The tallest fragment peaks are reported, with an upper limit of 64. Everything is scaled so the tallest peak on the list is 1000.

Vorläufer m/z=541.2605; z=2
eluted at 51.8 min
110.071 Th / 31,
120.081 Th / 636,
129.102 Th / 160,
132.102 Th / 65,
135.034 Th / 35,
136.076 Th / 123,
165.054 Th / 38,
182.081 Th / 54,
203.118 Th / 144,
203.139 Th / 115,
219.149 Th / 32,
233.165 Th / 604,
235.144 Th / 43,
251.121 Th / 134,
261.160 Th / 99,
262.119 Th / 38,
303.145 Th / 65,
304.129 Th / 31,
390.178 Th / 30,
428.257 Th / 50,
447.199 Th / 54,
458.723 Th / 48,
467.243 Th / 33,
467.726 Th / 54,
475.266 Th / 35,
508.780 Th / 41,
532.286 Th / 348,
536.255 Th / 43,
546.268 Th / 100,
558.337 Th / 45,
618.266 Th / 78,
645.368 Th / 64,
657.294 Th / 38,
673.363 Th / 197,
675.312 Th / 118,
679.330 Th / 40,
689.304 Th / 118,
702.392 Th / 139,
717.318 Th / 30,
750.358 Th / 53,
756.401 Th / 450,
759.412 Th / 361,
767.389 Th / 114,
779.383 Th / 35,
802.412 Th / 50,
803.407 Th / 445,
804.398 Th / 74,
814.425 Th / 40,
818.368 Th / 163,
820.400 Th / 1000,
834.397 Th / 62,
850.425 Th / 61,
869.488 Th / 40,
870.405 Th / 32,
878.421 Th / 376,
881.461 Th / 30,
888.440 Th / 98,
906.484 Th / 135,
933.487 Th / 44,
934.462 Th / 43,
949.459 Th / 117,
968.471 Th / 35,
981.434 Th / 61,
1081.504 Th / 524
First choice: FMKEVGSHF
Match confidence: very strong
Lower-ranked matches: none found
Chemical formula: C50H72N12O13S
Theoretical neutral mass: 1080.5063 Da
Share of listed intensity explained: 21%
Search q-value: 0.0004
From protein: Sterol O-acyltransferase 1 (SOAT1, P35610)
Protein positions: 65-73
Taxon: Homo sapiens
Peak labels: 110.071 immonium H, 120.081 immonium F, 251.121 a2, 303.145 y2, 390.178 y3, 447.199 y4, 458.723 b8²⁺, 467.726 y8²⁺, 536.255 b4, 546.268 y5, 657.294 y6-H2O, 675.312 y6, 779.383 b7, 803.407 y7
Likely also present: SSFGGLGGGSVR, 2+, precursor 540.78. Ions: 475.266 y5, 532.286 y6, 645.368 y7, 702.392 y8, 759.412 y9, 906.484 y10

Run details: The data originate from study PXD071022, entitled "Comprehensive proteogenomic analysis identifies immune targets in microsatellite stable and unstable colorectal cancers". The sample was taken from Homo sapiens. Experimental condition: material: primary tumor tissue (colon); clinical group: colorectal adenocarcinoma; extract: HLA class I peptides (W6/32 immunoprecipitation). The peptides were not produced by a protease digestion step. Recorded on Orbitrap Ascend.